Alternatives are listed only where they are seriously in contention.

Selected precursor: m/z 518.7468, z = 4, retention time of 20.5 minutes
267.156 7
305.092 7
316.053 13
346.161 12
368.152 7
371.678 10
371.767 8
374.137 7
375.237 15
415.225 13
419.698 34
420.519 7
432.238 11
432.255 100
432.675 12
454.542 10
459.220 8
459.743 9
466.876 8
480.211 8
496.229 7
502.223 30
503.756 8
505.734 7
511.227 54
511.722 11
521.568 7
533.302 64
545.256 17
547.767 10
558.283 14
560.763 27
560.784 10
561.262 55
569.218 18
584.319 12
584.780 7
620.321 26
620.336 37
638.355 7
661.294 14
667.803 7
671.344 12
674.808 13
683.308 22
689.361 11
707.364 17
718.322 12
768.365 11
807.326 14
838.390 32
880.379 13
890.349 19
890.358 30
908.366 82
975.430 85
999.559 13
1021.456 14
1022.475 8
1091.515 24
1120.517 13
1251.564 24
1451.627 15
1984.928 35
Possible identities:
* DGC(+57.02)VHTHTLVMNSSTGTVR (prob. 99%)
PTMs: carbamidomethylation on C3
Calculated mass: 2070.9575 Da
Precursor mass error: +0.3 ppm
Cleavages seen: 11 of 18
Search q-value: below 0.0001
From protein: Fructose-1,6-bisphosphatase (glpX, A0A0H3C840)
Location: 291-309
Residues whose order the peaks leave open: D1-H5, T6-H7, T17-R19
Explained peaks: y4 = 432.255, b8 = 908.366, y5 = 533.302, b9++ = 511.227, y6 = 620.336, b9-H2O++ = 502.223, b8-H2O = 890.358, b10++ = 560.763, b11 = 1251.564, b12++ = 683.308, b5 = 569.218, y7 = 707.364, y3 = 375.237, b9 = 1021.456, b7 = 807.326, y4-NH3 = 415.225, b10 = 1120.517, b13-NH3++ = 718.322, y7-H2O = 689.361, y5++ = 267.156, a3 = 305.092

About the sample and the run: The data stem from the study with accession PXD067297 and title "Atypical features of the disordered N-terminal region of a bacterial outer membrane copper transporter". The sample was obtained from Caulobacter vibrioides NA1000. The proteins had been digested by trypsin. The measurements were made on timsTOF Pro.